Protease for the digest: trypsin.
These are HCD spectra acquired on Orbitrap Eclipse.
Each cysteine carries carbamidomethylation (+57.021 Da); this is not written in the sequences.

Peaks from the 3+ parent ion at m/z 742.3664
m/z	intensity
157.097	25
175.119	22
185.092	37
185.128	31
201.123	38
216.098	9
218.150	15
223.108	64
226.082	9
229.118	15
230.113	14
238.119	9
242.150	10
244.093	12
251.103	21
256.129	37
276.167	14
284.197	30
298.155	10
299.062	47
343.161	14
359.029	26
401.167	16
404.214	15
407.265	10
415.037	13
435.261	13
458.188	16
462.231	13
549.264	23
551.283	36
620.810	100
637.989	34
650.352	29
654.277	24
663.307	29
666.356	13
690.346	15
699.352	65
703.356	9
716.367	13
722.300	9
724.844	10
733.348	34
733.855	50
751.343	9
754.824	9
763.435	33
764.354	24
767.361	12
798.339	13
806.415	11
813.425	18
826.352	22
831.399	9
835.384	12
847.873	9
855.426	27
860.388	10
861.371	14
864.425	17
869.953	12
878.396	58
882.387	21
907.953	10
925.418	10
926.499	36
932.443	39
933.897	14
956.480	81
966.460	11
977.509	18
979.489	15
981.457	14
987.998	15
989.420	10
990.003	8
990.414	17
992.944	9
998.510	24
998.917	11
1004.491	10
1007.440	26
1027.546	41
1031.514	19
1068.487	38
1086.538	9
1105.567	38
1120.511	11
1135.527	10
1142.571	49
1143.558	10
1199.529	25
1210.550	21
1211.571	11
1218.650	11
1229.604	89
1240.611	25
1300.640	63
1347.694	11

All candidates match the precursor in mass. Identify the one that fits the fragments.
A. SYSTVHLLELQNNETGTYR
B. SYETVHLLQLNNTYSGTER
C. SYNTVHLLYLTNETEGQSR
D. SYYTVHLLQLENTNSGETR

Answer: D

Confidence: high
Labelled peaks: 175.119 -> y1 | 223.108 -> a2 | 251.103 -> b2 | 276.167 -> y2 | 462.231 -> y4 | 549.264 -> y5 | 663.307 -> y6 | 751.343 -> b6 | 764.354 -> y7 | 806.415 -> y14²⁺ | 860.388 -> y8-H2O | 861.371 -> y8-NH3 | 864.425 -> b7 | 878.396 -> y8 | 966.460 -> b17-H2O²⁺ | 977.509 -> b8 | 979.489 -> y17-NH3²⁺ | 987.998 -> y17²⁺ | 989.420 -> y9-H2O | 990.414 -> y9-NH3 | 1007.440 -> y9 | 1105.567 -> b9 | 1218.650 -> b10 | 1347.694 -> b11
Likely co-fragmented peptide: SPASDTYIVFGEAK, 2+, precursor 742.87. Ions: 185.092 -> b2 | 218.150 -> y2 | 256.129 -> b3 | 343.161 -> b4 | 404.214 -> y4 | 458.188 -> b5 | 551.283 -> y5 | 650.352 -> y6 | 722.300 -> b7 | 763.435 -> y7 | 835.384 -> b8 | 926.499 -> y8 | 1027.546 -> y9 | 1142.571 -> y10 | 1229.604 -> y11 | 1300.640 -> y12